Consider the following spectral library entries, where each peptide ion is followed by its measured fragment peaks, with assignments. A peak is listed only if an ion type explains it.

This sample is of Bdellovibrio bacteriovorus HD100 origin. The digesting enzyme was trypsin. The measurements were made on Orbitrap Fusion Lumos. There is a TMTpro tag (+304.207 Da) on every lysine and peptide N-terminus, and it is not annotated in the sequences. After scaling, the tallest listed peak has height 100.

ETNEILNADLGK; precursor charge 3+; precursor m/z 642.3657
[228.134,6] internal-LN
[301.113,5] internal-NAD
[305.214,19] intact tag
[414.198,4] internal-LNAD
[434.259,7] b1
[451.320,27] y1
[490.332,4] y2-H2O
[508.341,73] y2
[517.293,12] b2-H2O
[535.303,7] b2
[621.426,18] y3
[649.346,19] b3
[736.453,19] y4
[750.392,7] a4
[778.389,100] b4
[807.490,9] y5
[863.479,7] a5
[891.473,45] b5
[921.533,5] y6
[1004.557,10] b6
[1034.615,2] y7
[1129.682,3] y8-H2O
[1287.636,2] b9-NH3
[1304.663,3] b9
Confidence: confident, 99%

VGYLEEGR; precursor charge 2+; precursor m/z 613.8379
[215.113,13] y2-NH3
[232.140,100] y2
[305.213,21] intact tag
[334.175,10] internal-GYL
[343.172,5] y3-H2O
[344.156,13] y3-NH3
[361.182,72] y3
[372.176,3] internal-LEE
[376.287,23] a1
[404.282,43] b1
[461.303,27] b2
[463.217,7] internal-GYLE
[472.212,4] y4-H2O
[473.199,5] y4-NH3
[490.224,9] y4
[586.280,5] y5-NH3
[596.371,21] a3
[603.309,10] y5
[604.830,9] parent-H2O++
[624.366,75] b3
[709.454,9] a4
[737.450,45] b4
[766.368,12] y6
[806.367,9] y7-NH3
[823.392,68] y7
[838.501,7] a5
[866.492,55] b5
[967.540,7] a6
[995.534,32] b6
Confidence: confident, 99%

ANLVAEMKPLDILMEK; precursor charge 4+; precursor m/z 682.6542
[183.149,6] internal-PL-CO
[201.086,5] internal-AE
[211.144,4] internal-PL
[233.095,3] internal-EM-CO
[261.089,3] internal-EM
[281.679,3] y2-H2O++
[305.214,22] intact tag
[326.170,45] internal-PLD
[376.251,7] b1
[439.254,13] internal-PLDI
[451.319,41] y1
[490.294,33] b2
[552.336,4] internal-PLDIL
[562.350,7] y2-H2O
[564.348,10] internal-MK
[575.383,8] a3
[580.362,54] y2
[603.377,73] b3
[674.452,2] a4
[693.391,10] y3-H2O
[702.446,27] b4
[711.401,50] y3
[733.437,100] b8++
[764.428,17] internal-AEMK
[773.482,12] b5
[824.485,15] y4
[838.508,2] b10++
[848.020,4] y9++
[896.018,28] b11++
[902.524,16] b6
[913.542,2] y10++
[937.571,3] y5
[938.570,4] y5 isotope
[952.561,6] b12++
[953.061,8] b12++ isotope
[1009.101,3] b13++
[1013.579,2] y12++
[1014.081,3] y12++ isotope
[1033.569,5] b7
[1052.596,4] y6
[1262.734,7] y8
Confidence: confident, 99%